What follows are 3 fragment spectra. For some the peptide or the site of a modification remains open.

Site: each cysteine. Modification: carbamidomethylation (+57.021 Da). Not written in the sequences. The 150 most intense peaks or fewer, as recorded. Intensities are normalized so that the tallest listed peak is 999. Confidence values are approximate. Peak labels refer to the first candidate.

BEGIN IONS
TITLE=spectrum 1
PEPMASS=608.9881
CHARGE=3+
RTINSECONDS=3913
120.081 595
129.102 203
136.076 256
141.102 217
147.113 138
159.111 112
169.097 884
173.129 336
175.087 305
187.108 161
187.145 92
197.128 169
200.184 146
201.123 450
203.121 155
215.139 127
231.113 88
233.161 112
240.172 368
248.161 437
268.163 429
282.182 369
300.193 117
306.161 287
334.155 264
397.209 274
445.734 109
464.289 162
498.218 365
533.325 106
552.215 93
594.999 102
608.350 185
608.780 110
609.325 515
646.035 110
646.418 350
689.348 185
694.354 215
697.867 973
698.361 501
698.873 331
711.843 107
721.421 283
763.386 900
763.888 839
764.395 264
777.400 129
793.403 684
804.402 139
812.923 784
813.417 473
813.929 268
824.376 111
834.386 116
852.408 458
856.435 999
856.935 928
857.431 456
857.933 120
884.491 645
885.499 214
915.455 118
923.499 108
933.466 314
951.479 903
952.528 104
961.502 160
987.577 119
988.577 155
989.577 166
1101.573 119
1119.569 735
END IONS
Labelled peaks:
m/z 129.102: y1-H2O
m/z 147.113: y1
m/z 173.129: a2
m/z 201.123: b2
m/z 248.161: y2
m/z 282.182: b3-H2O
m/z 300.193: b3
m/z 533.325: y5
m/z 646.418: y6
m/z 689.348: y14-NH3^2
m/z 697.867: y14^2
m/z 763.386: y15^2
m/z 763.888: y15^2 isotope
m/z 764.395: y15^2 2nd isotope
m/z 804.402: y16-NH3^2
m/z 812.923: y16^2
m/z 813.417: y16^2 isotope
m/z 856.435: y17^2
m/z 856.935: y17^2 isotope
m/z 857.431: y17^2 2nd isotope
m/z 857.933: y17^2 3rd isotope
Best match: ISVMGGEQAANVLATITK with a sodium ion in place of a proton (+21.982 Da) (unlocalised) - 40%

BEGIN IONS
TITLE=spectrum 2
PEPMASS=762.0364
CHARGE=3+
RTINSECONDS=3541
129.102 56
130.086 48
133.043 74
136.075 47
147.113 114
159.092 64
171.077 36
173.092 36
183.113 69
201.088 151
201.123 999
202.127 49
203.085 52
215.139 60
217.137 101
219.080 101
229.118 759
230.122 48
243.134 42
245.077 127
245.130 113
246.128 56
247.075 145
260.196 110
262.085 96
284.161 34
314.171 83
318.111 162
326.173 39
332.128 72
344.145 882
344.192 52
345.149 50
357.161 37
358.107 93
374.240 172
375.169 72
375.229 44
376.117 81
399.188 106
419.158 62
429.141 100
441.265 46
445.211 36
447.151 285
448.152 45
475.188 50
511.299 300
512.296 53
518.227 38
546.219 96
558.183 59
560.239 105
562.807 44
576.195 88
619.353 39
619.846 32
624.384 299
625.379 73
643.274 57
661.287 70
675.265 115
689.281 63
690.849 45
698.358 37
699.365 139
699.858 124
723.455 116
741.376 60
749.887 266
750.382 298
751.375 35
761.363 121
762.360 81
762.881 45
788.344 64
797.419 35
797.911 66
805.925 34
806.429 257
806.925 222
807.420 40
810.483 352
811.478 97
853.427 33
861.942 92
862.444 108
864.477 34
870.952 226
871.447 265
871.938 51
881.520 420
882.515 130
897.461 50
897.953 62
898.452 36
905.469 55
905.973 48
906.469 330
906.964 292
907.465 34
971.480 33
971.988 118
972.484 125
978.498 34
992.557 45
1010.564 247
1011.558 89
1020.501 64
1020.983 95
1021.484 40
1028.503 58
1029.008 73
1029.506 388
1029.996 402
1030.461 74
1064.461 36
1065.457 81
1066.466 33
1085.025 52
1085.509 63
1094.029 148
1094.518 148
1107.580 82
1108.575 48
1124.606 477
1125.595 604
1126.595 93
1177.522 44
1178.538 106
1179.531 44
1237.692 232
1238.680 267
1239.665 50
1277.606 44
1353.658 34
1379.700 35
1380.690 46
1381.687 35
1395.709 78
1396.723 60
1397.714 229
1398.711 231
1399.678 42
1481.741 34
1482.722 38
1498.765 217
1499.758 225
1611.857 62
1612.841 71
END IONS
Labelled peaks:
m/z 129.102: y1-H2O
m/z 130.086: y1-NH3
m/z 133.043: imm(C(cam))
m/z 147.113: y1
m/z 173.092: internal-EA-CO
m/z 201.088: internal-EA
m/z 201.123: a2
m/z 202.127: a2 isotope
m/z 215.139: internal-LT
m/z 219.080: internal-M[+15.9949]A
m/z 229.118: b2
m/z 230.122: b2 isotope
m/z 245.077: internal-ED
m/z 260.196: y2
m/z 262.085: internal-TC
m/z 326.173: internal-E[-18.0106]LT
m/z 344.145: b3
m/z 345.149: b3 isotope
m/z 357.161: internal-LTC-H2O
m/z 374.240: y3
m/z 375.169: internal-LTC
m/z 441.265: y8^2
m/z 511.299: y4
m/z 562.807: y10^2
m/z 619.353: y11^2
m/z 624.384: y5
m/z 690.849: y12-NH3^2
m/z 699.365: y12^2
m/z 723.455: y6
m/z 741.376: y13-NH3^2
m/z 749.887: y13^2
m/z 750.382: y13^2 isotope
m/z 797.419: y14-H2O^2
m/z 797.911: y14-NH3^2
m/z 806.429: y14^2
m/z 806.925: y14^2 isotope
m/z 807.420: y14^2 2nd isotope
m/z 810.483: y7
m/z 853.427: y15-NH3^2
m/z 861.942: y15^2
m/z 862.444: y15^2 isotope
m/z 881.520: y8
m/z 882.515: y8 isotope
m/z 897.461: y16^2
m/z 992.557: y9-H2O
m/z 1010.564: y9
m/z 1011.558: y9 isotope
m/z 1028.503: y18^2
m/z 1029.008: y18^2 isotope
m/z 1107.580: y10-NH3
m/z 1108.575: y10-NH3 isotope
m/z 1124.606: y10
m/z 1237.692: y11
m/z 1379.700: y12-H2O
m/z 1380.690: y12-NH3
m/z 1381.687: y12-NH3 isotope
m/z 1397.714: y12
m/z 1398.711: y12 isotope
m/z 1481.741: y13-NH3
m/z 1498.765: y13
m/z 1499.758: y13 isotope
m/z 1611.857: y14
Best match: VEDM[+15.9949]AE[-18.0106]LTCLNEASVLHNLK - 50%; or VED[-18.0106]M[+15.9949]AELTCLNEASVLHNLK - 35%

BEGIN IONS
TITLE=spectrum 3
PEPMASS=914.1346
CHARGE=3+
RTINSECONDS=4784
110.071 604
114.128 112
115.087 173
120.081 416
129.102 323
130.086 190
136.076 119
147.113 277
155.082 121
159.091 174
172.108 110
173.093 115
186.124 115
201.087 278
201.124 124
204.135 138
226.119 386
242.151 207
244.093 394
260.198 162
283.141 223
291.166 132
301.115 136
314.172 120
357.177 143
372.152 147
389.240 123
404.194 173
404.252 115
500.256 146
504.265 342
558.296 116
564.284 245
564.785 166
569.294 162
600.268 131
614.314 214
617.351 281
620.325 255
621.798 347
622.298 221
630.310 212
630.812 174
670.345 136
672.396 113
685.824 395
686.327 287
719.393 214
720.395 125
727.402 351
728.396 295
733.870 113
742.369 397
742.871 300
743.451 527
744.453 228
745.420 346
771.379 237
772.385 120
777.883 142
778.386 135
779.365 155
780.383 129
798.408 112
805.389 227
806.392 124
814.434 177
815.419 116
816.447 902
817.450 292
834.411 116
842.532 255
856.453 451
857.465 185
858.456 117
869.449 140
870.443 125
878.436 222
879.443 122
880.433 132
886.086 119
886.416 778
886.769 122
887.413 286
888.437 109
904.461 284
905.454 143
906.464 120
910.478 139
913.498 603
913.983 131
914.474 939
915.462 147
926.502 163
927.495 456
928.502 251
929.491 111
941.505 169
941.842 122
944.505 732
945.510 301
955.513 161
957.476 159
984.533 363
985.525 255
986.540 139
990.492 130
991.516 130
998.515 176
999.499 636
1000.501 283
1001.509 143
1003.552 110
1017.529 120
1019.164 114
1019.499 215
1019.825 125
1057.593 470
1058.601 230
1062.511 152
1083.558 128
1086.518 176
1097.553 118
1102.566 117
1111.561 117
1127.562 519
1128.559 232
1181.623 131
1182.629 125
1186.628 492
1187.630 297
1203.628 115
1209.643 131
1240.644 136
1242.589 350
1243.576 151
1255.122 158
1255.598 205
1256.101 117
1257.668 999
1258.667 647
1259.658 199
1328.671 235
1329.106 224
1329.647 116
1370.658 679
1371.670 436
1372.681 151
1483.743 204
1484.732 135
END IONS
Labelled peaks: no ion series assigned
Best match: unknown

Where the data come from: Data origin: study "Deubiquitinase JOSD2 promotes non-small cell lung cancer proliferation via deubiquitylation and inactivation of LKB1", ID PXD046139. The sample comes from Homo sapiens. The study asks how the deubiquitinase JOSD2 promotes non-small cell lung cancer growth, and it identifies LKB1 as a substrate whose kinase activity JOSD2 suppresses. Experimental condition: material: cell lysate affinity pull-down. The protein sample was treated with trypsin for digestion. The instrument in this experiment was Q Exactive Plus; ions were fragmented by HCD.